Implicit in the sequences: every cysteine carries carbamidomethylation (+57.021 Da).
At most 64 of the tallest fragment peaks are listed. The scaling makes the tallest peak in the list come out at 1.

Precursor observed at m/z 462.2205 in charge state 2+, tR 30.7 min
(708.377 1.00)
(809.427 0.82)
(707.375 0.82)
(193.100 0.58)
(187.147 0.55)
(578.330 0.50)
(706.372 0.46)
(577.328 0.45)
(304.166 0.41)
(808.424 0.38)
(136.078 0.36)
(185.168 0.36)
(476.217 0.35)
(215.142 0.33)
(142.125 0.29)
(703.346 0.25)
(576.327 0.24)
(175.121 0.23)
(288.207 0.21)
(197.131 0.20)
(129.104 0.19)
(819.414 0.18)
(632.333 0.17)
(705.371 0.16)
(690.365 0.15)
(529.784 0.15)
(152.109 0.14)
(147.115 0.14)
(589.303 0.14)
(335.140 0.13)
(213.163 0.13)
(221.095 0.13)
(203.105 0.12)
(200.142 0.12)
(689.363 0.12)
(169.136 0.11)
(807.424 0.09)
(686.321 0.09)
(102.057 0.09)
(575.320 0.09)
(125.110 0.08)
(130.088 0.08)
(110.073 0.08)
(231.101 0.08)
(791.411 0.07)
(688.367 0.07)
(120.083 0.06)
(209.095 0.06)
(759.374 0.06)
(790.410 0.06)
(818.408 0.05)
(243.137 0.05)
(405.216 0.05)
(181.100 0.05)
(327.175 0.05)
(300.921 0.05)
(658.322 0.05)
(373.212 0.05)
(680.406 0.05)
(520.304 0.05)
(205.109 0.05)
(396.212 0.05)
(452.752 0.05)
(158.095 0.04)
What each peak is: 102.057 imm E; 136.078 imm Y; 158.095 y1-NH3; 175.121 y1; 193.100 a2; 221.095 b2; 304.166 y2; 335.140 b3; 476.217 y4; 589.303 y5; 686.321 y6-NH3; 703.346 y6
Matches:
- GYNIGDER, probability 99%
Mass error: +13.0 ppm | Matched intensity: 22% | Bond coverage: 5 of 7 | Protein: UPF0210 protein BTBSAS_10170 (BTBSAS_10170, A0A1D2KX52) | Protein positions: 121-128 | Precursor neutral mass: 922.426 Da | Residues whose order the peaks leave open: G1-Y2, G5-D6

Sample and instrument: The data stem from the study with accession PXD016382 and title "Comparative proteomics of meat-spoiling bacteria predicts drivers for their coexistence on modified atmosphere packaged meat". Protease: trypsin. The measurements used Q Exactive HF-X as the mass spectrometer and HCD for fragmentation.